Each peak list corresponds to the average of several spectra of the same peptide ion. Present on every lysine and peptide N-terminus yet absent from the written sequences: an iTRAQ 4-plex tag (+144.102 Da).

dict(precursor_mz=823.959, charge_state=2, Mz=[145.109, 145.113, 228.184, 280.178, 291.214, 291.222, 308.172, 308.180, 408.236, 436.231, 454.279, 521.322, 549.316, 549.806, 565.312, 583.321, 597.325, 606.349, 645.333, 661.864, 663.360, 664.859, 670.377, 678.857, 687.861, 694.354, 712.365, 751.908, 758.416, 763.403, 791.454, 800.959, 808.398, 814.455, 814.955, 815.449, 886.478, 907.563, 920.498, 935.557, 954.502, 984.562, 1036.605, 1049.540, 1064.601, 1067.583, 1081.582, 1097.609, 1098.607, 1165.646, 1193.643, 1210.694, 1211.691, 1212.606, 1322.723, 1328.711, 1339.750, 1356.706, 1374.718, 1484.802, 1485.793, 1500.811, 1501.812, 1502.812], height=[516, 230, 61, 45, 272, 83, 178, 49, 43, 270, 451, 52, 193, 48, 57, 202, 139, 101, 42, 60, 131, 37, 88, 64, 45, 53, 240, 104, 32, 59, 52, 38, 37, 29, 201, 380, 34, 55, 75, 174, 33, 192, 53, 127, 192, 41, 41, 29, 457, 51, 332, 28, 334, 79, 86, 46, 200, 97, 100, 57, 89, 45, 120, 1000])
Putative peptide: YQLNKEEYK (99%)
Modified residues: only the fixed ones; Calculated mass: 1645.9041 Da; Source protein: High molecular weight rhoptry protein 3 (RhopH3, Q8I395); Organism: Plasmodium falciparum
Fragment annotation: 145.109 [intact tag] | 1098.607 [y6] | 454.279 [y2] | 815.449 [p-17^2] | 1211.691 [y7] | 1193.643 [b7] | 291.214 [y1] | 436.231 [b2] | 712.365 [y4] | 583.321 [y3] | 814.955 [p-18^2] | 1339.750 [y8] | 549.316 [b3] | 1064.601 [b6] | 984.562 [y5] | 308.172 [b1] | 935.557 [b5] | 597.325 [b7^2] | 663.360 [b4] | 606.349 [y7^2] | 1356.706 [b8] | 670.377 [y8^2] | 1322.723 [y8-17] | 678.857 [b8^2] | 661.864 [y8-17^2] | 565.312 [y3-18] | 907.563 [a5] | 1036.605 [a6] | 694.354 [y4-18] | 521.322 [a3] | 1165.646 [a7] | 549.806 [y6^2] | 1328.711 [a8] | 280.178 [a1] | 408.236 [a2] | 645.333 [int(NKEE)] | 1081.582 [y6-17]

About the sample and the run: Biological source: Plasmodium falciparum. Ions fragmented via HCD.